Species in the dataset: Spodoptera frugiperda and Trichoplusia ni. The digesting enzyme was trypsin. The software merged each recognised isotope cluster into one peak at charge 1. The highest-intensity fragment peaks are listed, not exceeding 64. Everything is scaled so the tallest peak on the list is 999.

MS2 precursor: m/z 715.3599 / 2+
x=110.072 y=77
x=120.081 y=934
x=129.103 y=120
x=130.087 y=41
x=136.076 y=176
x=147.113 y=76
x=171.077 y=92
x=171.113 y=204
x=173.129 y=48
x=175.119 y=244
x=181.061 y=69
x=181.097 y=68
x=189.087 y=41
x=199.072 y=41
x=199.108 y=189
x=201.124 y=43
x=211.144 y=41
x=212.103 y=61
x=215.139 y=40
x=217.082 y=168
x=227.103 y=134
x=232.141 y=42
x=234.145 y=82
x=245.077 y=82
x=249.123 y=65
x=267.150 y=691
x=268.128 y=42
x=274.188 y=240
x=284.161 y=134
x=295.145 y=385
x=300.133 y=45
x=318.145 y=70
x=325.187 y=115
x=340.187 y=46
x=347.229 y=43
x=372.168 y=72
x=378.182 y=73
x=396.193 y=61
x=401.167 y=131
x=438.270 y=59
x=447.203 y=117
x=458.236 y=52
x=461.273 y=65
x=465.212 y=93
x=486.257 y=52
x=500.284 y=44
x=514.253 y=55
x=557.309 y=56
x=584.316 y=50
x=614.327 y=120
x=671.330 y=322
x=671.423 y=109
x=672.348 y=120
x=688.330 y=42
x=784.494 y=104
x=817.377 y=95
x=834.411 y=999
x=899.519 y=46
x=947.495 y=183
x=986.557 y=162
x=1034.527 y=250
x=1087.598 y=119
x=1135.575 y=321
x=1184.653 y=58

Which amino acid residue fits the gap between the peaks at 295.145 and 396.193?
A difference of 101.048 is observed; it matches threonine (T), residue mass 101.048.

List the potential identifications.
* FFTSIYGGGPEVR | very strong

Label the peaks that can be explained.
y1 175.119, y2 274.188, y4 500.284, y5 557.309, y6 614.327, y8 834.411, y9 947.495, y10 1034.527, y11 1135.575, b2 295.145, b3 396.193, b3-H2O 378.182, b4-H2O 465.212, a2 267.150, internal-TS-H2O 171.077, internal-SI-CO 173.129, internal-TS 189.087, internal-PE-CO 199.108, internal-SI 201.124, internal-GGP 212.103, internal-PE 227.103, internal-FT 249.123, immonium F 120.081, immonium Y 136.076